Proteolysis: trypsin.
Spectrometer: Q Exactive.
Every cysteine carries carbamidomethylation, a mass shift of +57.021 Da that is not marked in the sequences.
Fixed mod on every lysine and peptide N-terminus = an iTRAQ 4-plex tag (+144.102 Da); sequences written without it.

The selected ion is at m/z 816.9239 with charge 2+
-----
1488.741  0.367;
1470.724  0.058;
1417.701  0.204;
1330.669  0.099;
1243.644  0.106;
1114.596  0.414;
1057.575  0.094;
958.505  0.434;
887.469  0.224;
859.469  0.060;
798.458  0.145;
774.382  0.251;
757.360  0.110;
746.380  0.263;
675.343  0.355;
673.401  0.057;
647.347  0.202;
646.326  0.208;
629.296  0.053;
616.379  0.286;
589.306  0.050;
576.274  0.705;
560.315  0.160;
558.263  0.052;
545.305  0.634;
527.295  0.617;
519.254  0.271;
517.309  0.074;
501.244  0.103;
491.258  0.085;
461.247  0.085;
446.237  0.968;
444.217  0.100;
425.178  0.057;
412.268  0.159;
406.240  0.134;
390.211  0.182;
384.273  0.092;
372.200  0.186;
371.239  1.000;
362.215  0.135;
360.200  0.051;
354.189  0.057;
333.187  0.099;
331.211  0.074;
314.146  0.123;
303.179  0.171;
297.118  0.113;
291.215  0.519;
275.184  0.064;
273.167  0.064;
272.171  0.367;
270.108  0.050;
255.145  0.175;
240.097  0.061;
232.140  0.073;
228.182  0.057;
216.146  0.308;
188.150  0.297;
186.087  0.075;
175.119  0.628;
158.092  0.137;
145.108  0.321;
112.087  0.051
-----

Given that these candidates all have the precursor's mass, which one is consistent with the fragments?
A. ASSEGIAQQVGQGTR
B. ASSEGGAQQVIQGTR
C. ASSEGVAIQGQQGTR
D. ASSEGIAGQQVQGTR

Select C (ASSEGVAIQGQQGTR). Count of matched b and y ions: 13 for A, 14 for B, 21 for C and 14 for D.

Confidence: 99%
Peak assignments: 576.274 is b5, 175.119 is y1, 958.505 is y9, 1114.596 is y11, 675.343 is b6, 145.108 is tag ion, 216.146 is b1, 188.150 is a1, 519.254 is b4, 746.380 is b7, 774.382 is y7, 887.469 is y8, 646.326 is y6, 1417.701 is y14, 647.347 is a6, 372.200 is b3-H2O, 390.211 is b3, 303.179 is b2, 158.092 is y1-NH3, 362.215 is a3, 314.146 is QGQ internal, 757.360 is y7-NH3, 1243.644 is y12, 501.244 is b4-H2O, 444.217 is y4-NH3, 1330.669 is y13, 333.187 is y3, 1057.575 is y10, 461.247 is y4, 491.258 is a4, 186.087 is QG internal, 275.184 is a2, 859.469 is b8, 629.296 is y6-NH3, 558.263 is b5-H2O, 112.087 is immonium R-NH3, 589.306 is y5